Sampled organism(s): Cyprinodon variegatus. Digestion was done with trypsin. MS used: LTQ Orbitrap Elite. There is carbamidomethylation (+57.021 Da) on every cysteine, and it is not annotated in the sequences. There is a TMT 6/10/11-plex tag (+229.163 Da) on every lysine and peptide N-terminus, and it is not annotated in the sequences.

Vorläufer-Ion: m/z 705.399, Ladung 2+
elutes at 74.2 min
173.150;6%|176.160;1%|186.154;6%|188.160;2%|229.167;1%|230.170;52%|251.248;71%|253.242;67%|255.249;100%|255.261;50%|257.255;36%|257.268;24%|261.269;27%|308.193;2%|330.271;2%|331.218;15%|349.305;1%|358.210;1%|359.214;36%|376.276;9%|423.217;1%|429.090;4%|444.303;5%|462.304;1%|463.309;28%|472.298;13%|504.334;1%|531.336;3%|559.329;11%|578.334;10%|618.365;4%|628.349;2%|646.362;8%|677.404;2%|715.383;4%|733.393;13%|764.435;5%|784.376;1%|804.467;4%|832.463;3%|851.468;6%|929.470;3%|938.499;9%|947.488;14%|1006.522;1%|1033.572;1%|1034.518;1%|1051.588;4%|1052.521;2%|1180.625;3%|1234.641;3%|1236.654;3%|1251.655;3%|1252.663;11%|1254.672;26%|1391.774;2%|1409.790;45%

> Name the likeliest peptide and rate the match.
ELSSSVDSK (confidence 99%)

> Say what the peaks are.
tag ion 230.170
a1 331.218
b1 359.214
y1 376.276
a2 444.303
y2 463.309
b2 472.298
a3 531.336
b3 559.329
y3 578.334
a4 618.365
b4-H2O 628.349
b4 646.362
y4 677.404
b5-H2O 715.383
b5 733.393
y5 764.435
a6 804.467
b6 832.463
y6 851.468
b7-H2O 929.470
y7 938.499
b7 947.488
a8 1006.522
y8-H2O 1033.572
b8 1034.518
y8 1051.588
p 1409.790

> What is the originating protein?
Apolipoprotein Eb (A0A3Q2DAB1), residues 295 to 303.

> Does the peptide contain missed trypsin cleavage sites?
No site was missed.

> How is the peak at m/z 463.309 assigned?
m/z 463.309 is y2: the last 2 residues (SK), charge 1+.